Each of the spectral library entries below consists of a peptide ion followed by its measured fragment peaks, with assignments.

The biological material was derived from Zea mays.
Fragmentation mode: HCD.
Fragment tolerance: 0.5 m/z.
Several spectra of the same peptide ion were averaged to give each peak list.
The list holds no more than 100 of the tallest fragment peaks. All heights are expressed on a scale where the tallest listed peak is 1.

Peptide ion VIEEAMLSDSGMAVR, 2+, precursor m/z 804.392
129.38 ... 0.23
130.05 ... 0.06
135.98 ... 0.12
147.21 ... 0.10
157.02 ... 0.06
159.07 ... 0.06
171.27 ... 0.05
173.21 ... 0.06
175.09 ... 0.22 [y1]
185.19 ... 0.53 [a2]
186.18 ... 0.07
201.20 ... 0.09
213.25 ... 0.29 [b2]
214.20 ... 0.06
215.25 ... 0.06
217.15 ... 0.06
235.20 ... 0.08
240.11 ... 0.10
241.10 ... 0.06
243.25 ... 0.11
245.18 ... 0.06
258.16 ... 0.09
259.16 ... 0.14
274.16 ... 0.08 [y2]
284.17 ... 0.06
300.26 ... 0.06
311.24 ... 0.07
312.18 ... 0.13
329.28 ... 0.06
330.23 ... 0.21
332.23 ... 0.08
339.21 ... 0.08
342.32 ... 0.10 [b3]
343.32 ... 0.09
345.29 ... 0.11 [y3]
367.23 ... 0.06
368.32 ... 0.06
372.20 ... 0.08
385.39 ... 0.06
408.15 ... 0.06
411.27 ... 0.06
413.28 ... 0.05
429.23 ... 0.10
443.27 ... 0.21 [a4]
444.38 ... 0.06
470.35 ... 0.05
471.28 ... 0.13 [b4]
473.38 ... 0.05
480.58 ... 0.05
497.41 ... 0.08
498.30 ... 0.06
509.43 ... 0.05
514.35 ... 0.08 [a5]
516.25 ... 0.06 [y5-NH3]
526.46 ... 0.06
531.40 ... 0.08
533.29 ... 0.12 [y5]
542.35 ... 0.15 [b5]
543.37 ... 0.06 [b5 13C]
560.37 ... 0.06
574.43 ... 0.09
580.36 ... 0.06
614.86 ... 0.06
620.43 ... 0.51 [y6]
621.41 ... 0.15 [y6 13C]
628.47 ... 0.06
647.67 ... 0.06
673.40 ... 0.12 [b6]
718.62 ... 0.05
735.43 ... 0.26 [y7]
736.48 ... 0.07 [y7 13C]
761.54 ... 0.06
775.47 ... 0.05
786.39 ... 0.06 [b7]
794.28 ... 0.06
795.60 ... 0.06 [p-H2O++]
822.43 ... 1.00 [y8]
823.51 ... 0.27 [y8 13C]
826.43 ... 0.05
832.60 ... 0.05
843.57 ... 0.27
844.54 ... 0.13
921.99 ... 0.07
935.56 ... 0.74 [y9]
936.51 ... 0.28 [y9 13C]
974.66 ... 0.17
975.60 ... 0.09
1066.60 ... 0.60 [y10]
1067.62 ... 0.21 [y10 13C]
1077.86 ... 0.16
1078.70 ... 0.07
1103.62 ... 0.06
1137.57 ... 0.34 [y11]
1138.59 ... 0.21 [y11 13C]
1250.65 ... 0.09
1251.72 ... 0.06
1266.62 ... 0.23 [y12]
1267.68 ... 0.13 [y12 13C]
1395.75 ... 0.26 [y13]
1396.72 ... 0.15 [y13 13C]
Reliability: confident